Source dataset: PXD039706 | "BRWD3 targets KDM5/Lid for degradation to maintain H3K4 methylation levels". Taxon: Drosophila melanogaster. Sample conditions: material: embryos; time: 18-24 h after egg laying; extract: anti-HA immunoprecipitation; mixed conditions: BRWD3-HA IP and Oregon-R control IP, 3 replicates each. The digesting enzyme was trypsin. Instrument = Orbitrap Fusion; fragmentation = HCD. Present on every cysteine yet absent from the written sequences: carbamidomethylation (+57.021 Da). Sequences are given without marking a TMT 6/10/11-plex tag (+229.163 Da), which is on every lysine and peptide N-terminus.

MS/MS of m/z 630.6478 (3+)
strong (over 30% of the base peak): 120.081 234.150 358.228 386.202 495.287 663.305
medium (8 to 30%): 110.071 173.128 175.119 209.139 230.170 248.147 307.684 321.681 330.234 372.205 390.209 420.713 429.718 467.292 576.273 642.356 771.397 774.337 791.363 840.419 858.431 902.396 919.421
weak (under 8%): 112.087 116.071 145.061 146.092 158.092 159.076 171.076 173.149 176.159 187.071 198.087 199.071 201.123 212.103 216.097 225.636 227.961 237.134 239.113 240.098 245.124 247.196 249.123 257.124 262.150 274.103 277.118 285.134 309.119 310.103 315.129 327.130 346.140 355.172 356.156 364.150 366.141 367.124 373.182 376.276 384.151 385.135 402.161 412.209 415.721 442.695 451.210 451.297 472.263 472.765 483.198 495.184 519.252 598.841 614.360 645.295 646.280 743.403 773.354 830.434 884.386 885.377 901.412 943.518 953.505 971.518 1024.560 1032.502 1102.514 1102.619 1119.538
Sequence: QHFESIQQSGEQSR [0.99]
Modifications: only the fixed ones
Explained intensity: 81%
From protein: CAP, isoform R (CAP, Q966V0)
Neutral mass: 1888.922 Da
Stretches of unproven order: none
Annotated peaks: 175.12 y1 | 262.15 y2 | 390.21 y3 | 519.25 y4 | 576.27 y5 | 663.31 y6 | 791.36 y7 | 919.42 y8 | 1032.50 y9 | 1119.54 y10 | 358.23 b1 | 495.29 b2 | 248.15 b2++ | 642.36 b3 | 321.68 b3++ | 771.40 b4 | 386.20 b4++ | 858.43 b5 | 429.72 b5++ | 971.52 b6 | 158.09 y1-NH3 | 245.12 y2-NH3 | 373.18 y3-NH3 | 645.30 y6-H2O | 646.28 y6-NH3 | 773.35 y7-H2O | 774.34 y7-NH3 | 901.41 y8-H2O | 902.40 y8-NH3 | 451.21 y8-H2O++ | 1102.51 y10-NH3 | 840.42 b5-H2O | 420.71 b5-H2O++ | 953.51 b6-H2O | 330.23 a1 | 467.29 a2 | 614.36 a3 | 743.40 a4 | 830.43 a5 | 943.52 a6 | 145.06 int. SG | 159.08 int. GE-CO | 173.13 int. SI-CO | 187.07 int. GE | 198.09 int. QS-H2O | 201.12 int. SI | 216.10 int. QS | 249.12 int. FE-CO | 257.12 int. QQ | 274.10 int. SGE | 277.12 int. FE | 285.13 int. HF | 315.13 int. GEQ | 346.14 int. FES-H2O | 364.15 int. FES | 402.16 int. QSGE | 110.07 Imm-H | 112.09 Imm-R-NH3 | 120.08 Imm-F | 230.17 whole tag